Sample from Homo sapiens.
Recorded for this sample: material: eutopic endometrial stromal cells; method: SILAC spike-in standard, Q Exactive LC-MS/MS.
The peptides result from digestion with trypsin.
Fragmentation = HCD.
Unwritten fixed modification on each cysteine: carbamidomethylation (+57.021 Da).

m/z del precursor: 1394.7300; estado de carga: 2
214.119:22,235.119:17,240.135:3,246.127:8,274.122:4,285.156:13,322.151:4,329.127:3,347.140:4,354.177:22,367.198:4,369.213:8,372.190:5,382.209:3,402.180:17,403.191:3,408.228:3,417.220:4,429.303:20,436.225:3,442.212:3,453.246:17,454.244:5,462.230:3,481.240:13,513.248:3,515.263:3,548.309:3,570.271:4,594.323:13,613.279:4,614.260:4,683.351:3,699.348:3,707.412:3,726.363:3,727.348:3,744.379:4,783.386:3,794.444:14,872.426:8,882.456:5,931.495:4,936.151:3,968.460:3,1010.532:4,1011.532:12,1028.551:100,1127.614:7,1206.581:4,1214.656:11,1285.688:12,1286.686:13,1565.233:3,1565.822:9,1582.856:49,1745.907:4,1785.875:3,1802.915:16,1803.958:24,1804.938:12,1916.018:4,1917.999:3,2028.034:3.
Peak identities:
- 367.198: y3
- 481.240: y4
- 594.323: y5
- 707.412: y6
- 794.444: y7
- 931.495: y8
- 1028.551: y9
- 1127.614: y10
- 1214.656: y11
- 1285.688: y12
- 1582.856: y15
- 1745.907: y16
- 1802.915: y17
- 1916.018: y18
- 214.119: b2
- 285.156: b3
- 372.190: b4
- 744.379: b7
- 872.426: b8
- 1010.532: y9-18
- 1011.532: y9-17
- 1565.822: y15-17
- 354.177: b4-18
- 453.246: b5-18
- 613.279: b6-18
- 614.260: b6-17
- 726.363: b7-18
- 727.348: b7-17
- 235.119: PH internal
- 246.127: CL-28 internal
- 274.122: CL internal
- 322.151: PHS internal
- 329.127: SVC-18 internal
- 347.140: SVC internal
- 369.213: PTVA internal
- 402.180: CLQ internal
- 515.263: CLQI internal
- 1286.686: y12 M+1
Best match: NVASVCLQIGYPTVASVPHSIINGYK as its M+1 isotope - fairly confident, 90%
Modifications: only the fixed ones
Molecular formula: C125H199N33O37S
Calculated mass: 2786.4425 Da
Share of listed intensity explained: 78%
Bond coverage: 18 of 25
Protein: Large ribosomal subunit protein uL10 (RPLP0, P05388)